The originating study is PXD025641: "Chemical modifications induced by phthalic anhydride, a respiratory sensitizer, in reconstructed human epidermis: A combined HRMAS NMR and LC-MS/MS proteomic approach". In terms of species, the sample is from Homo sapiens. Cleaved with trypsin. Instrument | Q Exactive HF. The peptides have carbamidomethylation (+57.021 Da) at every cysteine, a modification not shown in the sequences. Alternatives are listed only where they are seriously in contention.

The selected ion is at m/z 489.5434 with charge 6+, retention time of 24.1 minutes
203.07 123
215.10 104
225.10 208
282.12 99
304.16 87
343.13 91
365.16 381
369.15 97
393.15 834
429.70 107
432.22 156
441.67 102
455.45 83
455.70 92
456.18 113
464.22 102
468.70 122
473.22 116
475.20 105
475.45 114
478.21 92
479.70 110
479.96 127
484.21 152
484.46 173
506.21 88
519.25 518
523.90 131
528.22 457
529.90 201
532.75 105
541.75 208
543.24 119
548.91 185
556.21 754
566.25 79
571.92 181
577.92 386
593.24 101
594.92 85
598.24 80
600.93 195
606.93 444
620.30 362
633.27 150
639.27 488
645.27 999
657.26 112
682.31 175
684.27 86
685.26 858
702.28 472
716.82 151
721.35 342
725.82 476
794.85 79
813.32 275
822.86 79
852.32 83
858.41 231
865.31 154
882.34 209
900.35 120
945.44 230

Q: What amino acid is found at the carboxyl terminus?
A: R = arginine.

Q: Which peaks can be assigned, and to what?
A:
304.16,y(2)
432.22,y(3)
519.25,y(4)
620.30,y(5)
721.35,y(6)
858.41,y(7)
429.70,y(7)++
945.44,y(8)
473.22,y(8)++
541.75,y(9)++
682.31,y(12)++
725.82,y(13)++
529.90,y(14)+++
822.86,y(15)++
548.91,y(15)+++
577.92,y(16)+++
606.93,y(17)+++
645.27,y(18)+++
393.15,b(4)
556.21,b(5)
685.26,b(6)
343.13,b(6)++
813.32,b(7)
900.35,b(8)
464.22,y(8)-H2O++
532.75,y(9)-H2O++
716.82,y(13)-H2O++
882.34,b(8)-H2O
441.67,b(8)-H2O++
365.16,a(4)
528.22,a(5)
657.26,a(6)
203.07,internal-DS
215.10,internal-VD
225.10,internal-SH
282.12,internal-GSH
369.15,internal-SSGH

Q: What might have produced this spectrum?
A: [-17.0265]-QGSHYEQSVDSSGHSGSHHSHTTSQER [0.99]

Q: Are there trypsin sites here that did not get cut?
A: No, none.

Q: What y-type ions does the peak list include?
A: y2, y3, y4, y5, y6, y7, y8, y9, y12, y13, y14, y15, y16, y17 and y18.